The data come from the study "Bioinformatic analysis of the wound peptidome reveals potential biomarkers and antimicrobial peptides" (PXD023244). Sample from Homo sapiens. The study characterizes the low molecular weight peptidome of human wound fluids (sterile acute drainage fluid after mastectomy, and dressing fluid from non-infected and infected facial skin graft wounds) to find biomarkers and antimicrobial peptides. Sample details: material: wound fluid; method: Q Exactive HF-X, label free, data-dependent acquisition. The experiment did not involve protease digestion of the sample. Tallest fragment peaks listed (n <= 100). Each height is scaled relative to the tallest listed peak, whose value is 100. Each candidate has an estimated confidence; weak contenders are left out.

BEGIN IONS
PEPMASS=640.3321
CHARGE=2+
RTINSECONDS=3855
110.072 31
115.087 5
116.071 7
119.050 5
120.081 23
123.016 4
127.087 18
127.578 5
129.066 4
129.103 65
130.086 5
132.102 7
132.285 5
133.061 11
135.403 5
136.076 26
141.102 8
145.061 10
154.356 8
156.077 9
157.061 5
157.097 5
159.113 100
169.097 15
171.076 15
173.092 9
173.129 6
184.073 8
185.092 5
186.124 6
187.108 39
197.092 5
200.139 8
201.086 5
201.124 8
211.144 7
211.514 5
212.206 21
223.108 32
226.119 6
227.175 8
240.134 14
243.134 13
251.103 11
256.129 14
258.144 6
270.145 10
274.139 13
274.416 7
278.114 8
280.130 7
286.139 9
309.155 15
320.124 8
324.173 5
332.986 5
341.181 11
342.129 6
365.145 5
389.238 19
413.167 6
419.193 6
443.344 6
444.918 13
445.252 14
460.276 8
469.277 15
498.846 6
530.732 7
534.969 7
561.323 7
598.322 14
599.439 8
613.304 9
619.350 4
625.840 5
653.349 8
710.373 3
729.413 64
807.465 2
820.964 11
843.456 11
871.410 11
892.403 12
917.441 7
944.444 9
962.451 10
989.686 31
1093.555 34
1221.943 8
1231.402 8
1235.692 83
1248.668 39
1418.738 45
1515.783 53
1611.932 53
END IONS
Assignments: y1 132.102 | y3 389.238 | y4 460.276 | y5 561.323 | y7 729.413 | y8 843.456 | y10 1093.555 | b2 187.108 | b3 274.139 | y2-H2O 243.134 | b2-H2O 169.097 | b3-H2O 256.129 | b4-H2O 419.193 | a2 159.113 | int. PAT 270.145 | int. PATA 341.181 | int. SYN 365.145 | int. PATAK 469.277 | int. PATAKE 598.322 | imm Y 136.076
First choice: SVSYNPATAKEI
Estimated confidence: 99%
Molecular formula: C56H90N14O20
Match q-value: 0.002
Taxon: Homo sapiens
Neutral mass: 1278.650 Da